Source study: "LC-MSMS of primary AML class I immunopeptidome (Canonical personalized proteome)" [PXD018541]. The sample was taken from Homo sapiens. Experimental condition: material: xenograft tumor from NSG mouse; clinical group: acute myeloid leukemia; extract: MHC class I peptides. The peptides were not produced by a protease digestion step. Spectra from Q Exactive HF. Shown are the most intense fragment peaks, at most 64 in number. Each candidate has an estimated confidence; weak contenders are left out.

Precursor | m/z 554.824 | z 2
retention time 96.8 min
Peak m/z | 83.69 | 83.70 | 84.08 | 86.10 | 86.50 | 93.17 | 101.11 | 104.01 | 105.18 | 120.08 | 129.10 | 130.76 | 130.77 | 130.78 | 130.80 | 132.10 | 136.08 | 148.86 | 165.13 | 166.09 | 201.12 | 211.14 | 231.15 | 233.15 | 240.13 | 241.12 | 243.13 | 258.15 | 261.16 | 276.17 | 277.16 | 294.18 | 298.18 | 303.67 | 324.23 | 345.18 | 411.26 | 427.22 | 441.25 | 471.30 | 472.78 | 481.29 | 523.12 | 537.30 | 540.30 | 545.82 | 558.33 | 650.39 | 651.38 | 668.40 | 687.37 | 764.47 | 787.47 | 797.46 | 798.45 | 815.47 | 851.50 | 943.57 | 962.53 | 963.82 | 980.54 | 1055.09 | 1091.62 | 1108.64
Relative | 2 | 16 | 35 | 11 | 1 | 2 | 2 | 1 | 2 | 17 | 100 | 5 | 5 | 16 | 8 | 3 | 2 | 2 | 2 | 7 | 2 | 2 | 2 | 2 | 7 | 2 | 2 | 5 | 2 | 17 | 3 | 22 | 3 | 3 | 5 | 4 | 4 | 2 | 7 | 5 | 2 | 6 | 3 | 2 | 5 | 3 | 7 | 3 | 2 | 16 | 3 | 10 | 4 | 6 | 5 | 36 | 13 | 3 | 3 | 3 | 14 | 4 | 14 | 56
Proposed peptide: KESPLLFKF
Reliability: 0.99
Matched intensity: 59%
Bond coverage: 6 of 8
From protein: Moesin (MSN, P26038)
Protein positions: 72-80
Measured neutral mass: 1107.633 Da
Identified fragments:
1108.64 → p
815.47 → b7
84.08 → immonium K-NH3
294.18 → y2
276.17 → y2-H2O
120.08 → immonium F
668.40 → b6
980.54 → y8
851.50 → y7
86.10 → immonium L/I
764.47 → y6
240.13 → b2-H2O
166.09 → y1
441.25 → y3
797.46 → b7-H2O
471.30 → internal PLLF
324.23 → internal PLL
798.45 → b7-NH3
258.15 → b2
787.47 → a7
345.18 → b3
411.26 → internal SPLL
277.16 → y2-NH3
545.82 → p-H2O++
962.53 → y8-H2O
298.18 → internal SPL
943.57 → b8
650.39 → b6-H2O
537.30 → b5-H2O
651.38 → b6-NH3
427.22 → internal ESPL
241.12 → b2-NH3
101.11 → a1